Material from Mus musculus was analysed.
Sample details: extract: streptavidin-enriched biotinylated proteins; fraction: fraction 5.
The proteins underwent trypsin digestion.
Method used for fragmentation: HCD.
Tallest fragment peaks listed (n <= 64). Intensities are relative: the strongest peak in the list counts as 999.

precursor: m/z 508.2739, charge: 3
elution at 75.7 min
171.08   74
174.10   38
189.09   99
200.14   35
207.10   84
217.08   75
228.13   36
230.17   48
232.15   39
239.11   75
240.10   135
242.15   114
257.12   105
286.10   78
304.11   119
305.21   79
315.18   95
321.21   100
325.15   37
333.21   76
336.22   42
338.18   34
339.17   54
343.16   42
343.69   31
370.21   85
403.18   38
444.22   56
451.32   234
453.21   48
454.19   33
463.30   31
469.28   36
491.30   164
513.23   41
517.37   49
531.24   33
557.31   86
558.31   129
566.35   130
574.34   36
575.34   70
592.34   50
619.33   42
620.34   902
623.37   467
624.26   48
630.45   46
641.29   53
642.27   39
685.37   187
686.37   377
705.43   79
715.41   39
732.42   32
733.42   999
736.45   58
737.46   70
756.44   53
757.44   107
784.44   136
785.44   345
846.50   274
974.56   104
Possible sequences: {"(tmtpro)-WELLQQVDTS": "secure, 99%"}
Elemental formula: C62[13C]7H108N14[15N]2O22
Calculated mass: 1521.8000 Da
Precursor mass error: -0.1 ppm
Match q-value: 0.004
Source protein: Keratin, type II cytoskeletal 1 (KRT1, P04264)
Residues: 212-221
Taxon: Homo sapiens
Termini: one end was not made by the enzyme
Order not shown by the fragments: Q6-D8, T9-S10
Fragment matches:
ion	m/z
b3	733.42
b2	620.34
b4	846.50
b1	491.30
y3-18	304.11
b5	974.56
y2-18	189.09
internal-LQQ	370.21
y2	207.10
a3	705.43
intact tag	305.21
a2	592.34
internal-QVD	343.16
b3-18	715.41
y4-18	403.18
internal-LQQV	469.28
y5-18	531.24
a1	463.30